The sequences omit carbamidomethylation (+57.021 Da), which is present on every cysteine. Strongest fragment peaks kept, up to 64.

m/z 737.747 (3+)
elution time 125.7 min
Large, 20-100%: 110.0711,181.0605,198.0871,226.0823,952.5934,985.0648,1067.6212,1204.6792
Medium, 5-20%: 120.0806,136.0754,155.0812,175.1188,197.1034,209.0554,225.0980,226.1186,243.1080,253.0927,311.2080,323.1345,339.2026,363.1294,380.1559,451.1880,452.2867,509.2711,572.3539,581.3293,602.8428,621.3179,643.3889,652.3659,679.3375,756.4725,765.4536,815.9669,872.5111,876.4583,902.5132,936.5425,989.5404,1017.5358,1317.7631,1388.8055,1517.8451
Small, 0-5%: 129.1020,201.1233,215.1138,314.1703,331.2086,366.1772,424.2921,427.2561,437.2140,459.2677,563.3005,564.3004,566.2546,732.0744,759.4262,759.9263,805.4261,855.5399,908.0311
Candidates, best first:
* QNPGALLEALHDPVLALQGVR 99%
PTMs: none; Calculated monoisotopic mass: 2210.2172 Da; Matched intensity: 77%; Cleavages seen: 18 of 20; From protein: IQ motif containing GTPase activating protein 3 (Iqgap3, F8VQ29); Location: 307-327; Species: Mus musculus; Stretches of unproven order: Q1-N2, G19-V20
Peak identities: 110.0711 = imm H | 155.0812 = internal-PG | 175.1188 = y1 | 215.1138 = a2 | 225.0980 = b2-H2O | 226.0823 = b2-NH3 | 226.1186 = internal-PGA | 243.1080 = b2 | 253.0927 = internal-HD | 314.1703 = internal-LEA | 323.1345 = b3-NH3 | 331.2086 = y3 | 339.2026 = internal-PGAL | 366.1772 = internal-LHD | 380.1559 = b4-NH3 | 427.2561 = internal-ALLE | 437.2140 = internal-ALHD | 452.2867 = internal-PGALL | 459.2677 = y4 | 564.3004 = b11-NH3 2+ | 572.3539 = y5 | 581.3293 = internal-PGALLE | 602.8428 = y11 2+ | 621.3179 = b12-H2O 2+ | 643.3889 = y6 | 732.0744 = prec-NH3 3+ | 756.4725 = y7 | 759.4262 = y14 2+ | 759.9263 = y14 2+ isotope | 805.4261 = b8-H2O | 815.9669 = y15 2+ | 855.5399 = y8 | 872.5111 = y16 2+ | 876.4583 = b9-H2O | 908.0311 = y17 2+ | 936.5425 = y18 2+ | 952.5934 = y9 | 985.0648 = y19 2+ | 989.5404 = b10-H2O | 1067.6212 = y10 | 1204.6792 = y11 | 1317.7631 = y12 | 1388.8055 = y13 | 1517.8451 = y14

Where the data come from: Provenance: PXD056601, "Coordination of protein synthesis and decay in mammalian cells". Sample: Mus musculus. Enzyme: trypsin. These are HCD spectra acquired on Orbitrap Exploris 480.